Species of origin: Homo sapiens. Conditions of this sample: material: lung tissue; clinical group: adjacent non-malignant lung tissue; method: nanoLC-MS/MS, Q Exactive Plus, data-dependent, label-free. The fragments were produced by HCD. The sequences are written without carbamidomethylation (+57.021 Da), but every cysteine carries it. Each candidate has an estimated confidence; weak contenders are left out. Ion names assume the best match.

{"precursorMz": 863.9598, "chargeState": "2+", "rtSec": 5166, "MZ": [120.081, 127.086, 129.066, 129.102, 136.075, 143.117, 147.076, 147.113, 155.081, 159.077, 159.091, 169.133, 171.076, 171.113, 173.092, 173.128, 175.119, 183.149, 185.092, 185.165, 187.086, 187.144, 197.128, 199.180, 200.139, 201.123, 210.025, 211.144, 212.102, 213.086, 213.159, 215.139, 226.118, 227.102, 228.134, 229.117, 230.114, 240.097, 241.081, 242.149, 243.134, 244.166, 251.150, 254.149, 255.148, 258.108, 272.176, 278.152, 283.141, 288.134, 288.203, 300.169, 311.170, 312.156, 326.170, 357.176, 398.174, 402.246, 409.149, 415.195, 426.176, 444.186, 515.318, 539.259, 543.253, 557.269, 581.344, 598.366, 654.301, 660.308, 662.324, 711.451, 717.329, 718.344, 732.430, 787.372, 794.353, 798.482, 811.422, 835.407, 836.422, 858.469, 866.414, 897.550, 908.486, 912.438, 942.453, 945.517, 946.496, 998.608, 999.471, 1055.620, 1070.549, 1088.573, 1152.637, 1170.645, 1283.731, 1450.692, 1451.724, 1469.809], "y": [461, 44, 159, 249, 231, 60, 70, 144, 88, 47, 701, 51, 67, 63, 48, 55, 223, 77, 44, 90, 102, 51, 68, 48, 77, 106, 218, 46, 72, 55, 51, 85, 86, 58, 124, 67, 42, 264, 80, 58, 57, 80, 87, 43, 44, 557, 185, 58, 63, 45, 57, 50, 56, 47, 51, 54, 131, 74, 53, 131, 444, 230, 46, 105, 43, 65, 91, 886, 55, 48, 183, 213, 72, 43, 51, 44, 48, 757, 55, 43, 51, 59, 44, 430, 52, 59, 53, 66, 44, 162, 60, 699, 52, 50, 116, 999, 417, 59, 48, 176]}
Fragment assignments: 175.119 -> y1, 288.203 -> y2, 402.246 -> y3, 598.366 -> y5, 711.451 -> y6, 798.482 -> y7, 897.550 -> y8, 1055.620 -> y10, 1170.645 -> y11, 1283.731 -> y12, 1469.809 -> y13, 258.108 -> b2, 444.186 -> b3, 557.269 -> b4, 581.344 -> y5-NH3, 1152.637 -> y11-H2O, 240.097 -> b2-H2O, 241.081 -> b2-NH3, 426.176 -> b3-H2O, 539.259 -> b4-H2O, 230.114 -> a2, 159.077 -> internal GT, 169.133 -> internal PV-CO, 173.128 -> internal TV-CO, 183.149 -> internal LP-CO, 197.128 -> internal PV, 200.139 -> internal NL-CO, 201.123 -> internal TV, 211.144 -> internal LP, 228.134 -> internal NL, 229.117 -> internal LN[+0.9840], 272.176 -> internal WL-CO, 300.169 -> internal WL, 311.170 -> internal PVN, 415.195 -> internal WLN[+0.9840], 543.253 -> internal QWLN[+0.9840], 159.091 -> immonium W
Putative IDs:
1) EQWLN[+0.9840]GTVSLPVNLR, confident, 99%
Modifications: deamidation on N5 | Chemical formula: C77H123N21O24 | Calculated mass: 1725.9050 Da | Mass error: +0.0 ppm | Protein: Glutamyl aminopeptidase (ENPEP, Q07075) | Species: Homo sapiens | Observed mass: 1725.905 Da | Residues whose order the peaks leave open: E1-Q2, G6-T7, P11-V12